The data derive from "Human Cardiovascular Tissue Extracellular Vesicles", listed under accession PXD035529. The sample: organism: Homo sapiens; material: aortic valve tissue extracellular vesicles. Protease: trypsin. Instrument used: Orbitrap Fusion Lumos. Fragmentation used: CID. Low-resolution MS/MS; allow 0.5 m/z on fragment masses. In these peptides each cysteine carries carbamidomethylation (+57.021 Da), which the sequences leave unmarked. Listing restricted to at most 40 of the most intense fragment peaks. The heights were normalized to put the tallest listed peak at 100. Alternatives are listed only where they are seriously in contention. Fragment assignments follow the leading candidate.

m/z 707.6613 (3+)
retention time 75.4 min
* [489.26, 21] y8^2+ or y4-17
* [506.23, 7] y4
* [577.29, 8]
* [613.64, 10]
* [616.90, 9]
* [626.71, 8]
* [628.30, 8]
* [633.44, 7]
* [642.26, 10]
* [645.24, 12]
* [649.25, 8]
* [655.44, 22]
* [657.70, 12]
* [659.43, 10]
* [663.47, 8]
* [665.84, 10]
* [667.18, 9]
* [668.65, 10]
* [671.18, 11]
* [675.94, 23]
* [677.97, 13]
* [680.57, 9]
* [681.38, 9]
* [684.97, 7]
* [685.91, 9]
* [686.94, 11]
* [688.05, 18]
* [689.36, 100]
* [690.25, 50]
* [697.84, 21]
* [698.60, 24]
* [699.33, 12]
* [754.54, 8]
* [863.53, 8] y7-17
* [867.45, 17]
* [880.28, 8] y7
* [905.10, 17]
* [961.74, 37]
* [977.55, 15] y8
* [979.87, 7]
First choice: ADAIYNM[Dioxidation]IGYPNFIM[Oxidation]DPK (speculative, 25%); else something else (fair, 75%)